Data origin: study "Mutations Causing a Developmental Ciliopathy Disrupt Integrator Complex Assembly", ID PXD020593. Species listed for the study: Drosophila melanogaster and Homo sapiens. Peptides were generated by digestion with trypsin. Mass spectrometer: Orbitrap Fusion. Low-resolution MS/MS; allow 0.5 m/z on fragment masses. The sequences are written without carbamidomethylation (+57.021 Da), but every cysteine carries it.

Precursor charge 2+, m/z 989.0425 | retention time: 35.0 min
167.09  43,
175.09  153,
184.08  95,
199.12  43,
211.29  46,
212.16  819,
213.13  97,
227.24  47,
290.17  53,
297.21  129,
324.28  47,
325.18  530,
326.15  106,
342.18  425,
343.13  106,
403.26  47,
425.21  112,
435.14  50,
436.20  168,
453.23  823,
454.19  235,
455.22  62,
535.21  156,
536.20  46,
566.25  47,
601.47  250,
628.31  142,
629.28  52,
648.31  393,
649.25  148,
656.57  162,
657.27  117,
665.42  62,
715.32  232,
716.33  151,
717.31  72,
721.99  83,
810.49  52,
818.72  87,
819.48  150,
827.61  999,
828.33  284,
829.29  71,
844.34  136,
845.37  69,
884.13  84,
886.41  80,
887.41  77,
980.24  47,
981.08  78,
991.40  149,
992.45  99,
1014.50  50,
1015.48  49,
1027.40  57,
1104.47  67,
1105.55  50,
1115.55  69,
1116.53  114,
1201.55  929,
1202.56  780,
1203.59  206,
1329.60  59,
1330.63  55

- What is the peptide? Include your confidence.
  (pyro)-QVIPNLQPLFESPKLDR (99%)

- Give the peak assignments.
  175.09: y1
290.17: y2
324.28: b3
535.21: b5
536.20: b5 M+1
601.47: y10 2+
628.31: y5
629.28: y5 M+1
648.31: b6
649.25: b6 M+1
665.42: y11 2+
715.32: y6
721.99: y12 2+
827.61: y14 2+
844.34: y7
884.13: y15 2+
991.40: y8
992.45: y8 M+1
1104.47: y9
1115.55: b10-H2O
1116.53: b10-NH3
1201.55: y10
1202.56: y10 M+1
1329.60: y11
1330.63: y11 M+1